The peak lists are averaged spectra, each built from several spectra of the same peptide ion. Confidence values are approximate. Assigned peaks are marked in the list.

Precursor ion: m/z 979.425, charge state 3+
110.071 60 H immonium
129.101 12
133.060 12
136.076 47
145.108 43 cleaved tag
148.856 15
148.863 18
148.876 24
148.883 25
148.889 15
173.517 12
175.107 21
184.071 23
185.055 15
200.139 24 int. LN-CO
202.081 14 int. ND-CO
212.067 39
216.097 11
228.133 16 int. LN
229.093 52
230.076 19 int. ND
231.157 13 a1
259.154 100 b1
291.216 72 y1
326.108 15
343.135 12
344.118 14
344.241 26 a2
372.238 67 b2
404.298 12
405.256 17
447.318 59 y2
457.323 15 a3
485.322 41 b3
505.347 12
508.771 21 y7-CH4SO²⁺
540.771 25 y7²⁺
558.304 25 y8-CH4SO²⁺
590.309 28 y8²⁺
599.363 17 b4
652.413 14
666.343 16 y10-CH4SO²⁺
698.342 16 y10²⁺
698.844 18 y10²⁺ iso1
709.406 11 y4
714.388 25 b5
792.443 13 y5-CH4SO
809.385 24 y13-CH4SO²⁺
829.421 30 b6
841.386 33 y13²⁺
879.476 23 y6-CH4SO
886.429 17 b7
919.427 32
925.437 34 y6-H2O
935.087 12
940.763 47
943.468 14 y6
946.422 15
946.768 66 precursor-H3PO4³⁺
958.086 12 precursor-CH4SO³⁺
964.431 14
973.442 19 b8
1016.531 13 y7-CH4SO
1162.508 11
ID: (+144.10)-NILNDDGSS(+79.97)DGNDTDVHSM(+15.99)FDRK(+144.10), moderate; (+144.10)-NILNDDGS(+79.97)SDGNDTDVHSM(+15.99)FDRK(+144.10), very low
The site of the modification is ambiguous.

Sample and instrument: The sample under study is from Plasmodium falciparum. Dissociation method: HCD.